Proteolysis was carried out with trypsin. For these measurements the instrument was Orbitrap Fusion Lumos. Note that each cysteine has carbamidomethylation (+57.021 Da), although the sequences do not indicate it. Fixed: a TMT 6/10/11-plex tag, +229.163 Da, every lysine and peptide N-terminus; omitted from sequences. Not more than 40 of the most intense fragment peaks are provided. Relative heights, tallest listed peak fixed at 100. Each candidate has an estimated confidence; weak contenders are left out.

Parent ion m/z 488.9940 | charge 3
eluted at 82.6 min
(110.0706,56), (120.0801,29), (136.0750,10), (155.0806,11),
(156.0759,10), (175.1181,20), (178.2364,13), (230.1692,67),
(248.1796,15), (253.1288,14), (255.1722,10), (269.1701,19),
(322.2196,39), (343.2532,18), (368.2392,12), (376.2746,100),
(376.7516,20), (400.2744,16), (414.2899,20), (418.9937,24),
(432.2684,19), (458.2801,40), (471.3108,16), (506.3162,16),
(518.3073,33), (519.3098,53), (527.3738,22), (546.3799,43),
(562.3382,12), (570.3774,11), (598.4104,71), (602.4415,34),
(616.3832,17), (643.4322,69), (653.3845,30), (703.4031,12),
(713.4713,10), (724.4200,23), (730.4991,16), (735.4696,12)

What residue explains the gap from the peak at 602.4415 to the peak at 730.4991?
Difference 128.0576, in line with glutamine (Q) (residue mass 128.0586).

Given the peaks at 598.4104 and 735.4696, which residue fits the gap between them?
The match is histidine (H): gap 137.0592, residue mass 137.0589.

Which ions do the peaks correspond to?
H immonium (110.07), whole tag (230.17), b1 (343.25), b5^2 (368.24), y1 (376.27), b2 (414.29), b6^2 (432.27), b3 (527.37), b4 (598.41), y3 (602.44), y4-17 (713.47), y4 (730.50), b5 (735.47)

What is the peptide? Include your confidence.
LAIAHQLIK
Probability correct: 99%
Other candidates: none